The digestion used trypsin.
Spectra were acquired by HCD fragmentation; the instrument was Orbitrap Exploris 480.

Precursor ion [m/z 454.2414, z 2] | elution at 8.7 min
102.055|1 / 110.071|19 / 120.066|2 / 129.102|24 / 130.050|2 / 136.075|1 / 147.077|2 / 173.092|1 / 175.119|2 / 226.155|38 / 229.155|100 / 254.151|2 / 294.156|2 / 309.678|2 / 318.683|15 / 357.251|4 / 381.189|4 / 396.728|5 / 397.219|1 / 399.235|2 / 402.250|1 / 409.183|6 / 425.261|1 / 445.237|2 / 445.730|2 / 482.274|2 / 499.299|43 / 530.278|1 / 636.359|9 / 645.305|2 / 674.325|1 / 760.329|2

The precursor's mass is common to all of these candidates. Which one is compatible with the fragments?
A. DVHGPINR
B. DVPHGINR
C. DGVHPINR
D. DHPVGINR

C, i.e. DGVHPINR.

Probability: 99%
Explained peaks:
mz,ion
110.071,H immonium
175.119,y1
294.156,internal-GVH
318.683,y5++
381.189,a4
396.728,y7++
402.250,y3
409.183,b4
445.237,prec-H2O++
445.730,prec-NH3++
482.274,y4-NH3
499.299,y4
636.359,y5